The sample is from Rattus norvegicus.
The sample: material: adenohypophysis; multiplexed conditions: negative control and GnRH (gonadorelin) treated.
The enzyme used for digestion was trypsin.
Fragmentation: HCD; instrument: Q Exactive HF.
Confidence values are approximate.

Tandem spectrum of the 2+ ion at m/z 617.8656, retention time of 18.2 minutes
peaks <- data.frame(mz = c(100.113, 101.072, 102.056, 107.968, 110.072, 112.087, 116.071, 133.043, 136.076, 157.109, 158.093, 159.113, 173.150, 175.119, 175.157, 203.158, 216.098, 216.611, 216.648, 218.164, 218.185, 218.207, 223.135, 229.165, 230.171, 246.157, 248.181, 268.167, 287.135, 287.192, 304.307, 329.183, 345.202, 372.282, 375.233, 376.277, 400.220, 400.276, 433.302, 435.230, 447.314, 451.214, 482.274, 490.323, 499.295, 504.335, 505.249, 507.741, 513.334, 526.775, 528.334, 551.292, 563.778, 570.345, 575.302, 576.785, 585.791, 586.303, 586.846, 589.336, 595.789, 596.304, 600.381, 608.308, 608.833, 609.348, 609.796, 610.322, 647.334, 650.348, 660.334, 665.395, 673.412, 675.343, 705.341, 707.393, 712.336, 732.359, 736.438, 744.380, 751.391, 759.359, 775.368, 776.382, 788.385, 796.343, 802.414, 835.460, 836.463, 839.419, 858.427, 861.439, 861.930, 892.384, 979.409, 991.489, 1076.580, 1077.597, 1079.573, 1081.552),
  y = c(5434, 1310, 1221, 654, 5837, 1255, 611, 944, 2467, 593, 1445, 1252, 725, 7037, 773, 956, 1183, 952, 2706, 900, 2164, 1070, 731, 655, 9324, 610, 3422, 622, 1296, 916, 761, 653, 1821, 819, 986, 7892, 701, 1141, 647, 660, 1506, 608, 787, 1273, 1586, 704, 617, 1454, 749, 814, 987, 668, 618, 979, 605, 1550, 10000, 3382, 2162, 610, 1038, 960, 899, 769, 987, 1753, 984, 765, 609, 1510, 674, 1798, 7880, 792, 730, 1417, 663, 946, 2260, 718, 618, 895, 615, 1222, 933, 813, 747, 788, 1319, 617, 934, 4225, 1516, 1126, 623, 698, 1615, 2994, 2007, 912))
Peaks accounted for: {"y1 +R": 175.119, "y5": 499.295, "y6 +A": 570.345, "y7 +H": 707.393, "y8 +Q": 835.460, "b1 +[+229.1629]-G": 287.192, "b2 +L": 400.276, "b3 +Q": 528.334, "b4 +H": 665.395, "b5 +A": 736.438, "y1-H2O": 157.109, "y1-NH3": 158.093, "y5-NH3": 482.274, "a2": 372.282, "precursor-NH3 2+": 609.348, "Q immonium": 101.072, "H immonium": 110.072, "R-NH3 immonium": 112.087, "whole tag": 230.171}
Possible identities: {"[+229.1629]-GLQHAPGIGR": "almost certain"}
Mods: a TMT 6/10/11-plex tag on the N-terminus
Chemical formula: C51[13C]4H92N17[15N]O14
Precursor error: +1.7 ppm
Bonds covered: 6 of 9
From protein: FAD-dependent oxidoreductase domain-containing protein 1 (Foxred1, A6JYJ8)
Protein's organism: Rattus norvegicus
Measured neutral mass: 1233.717 Da
Order not fixed by the main ion series: P6-G9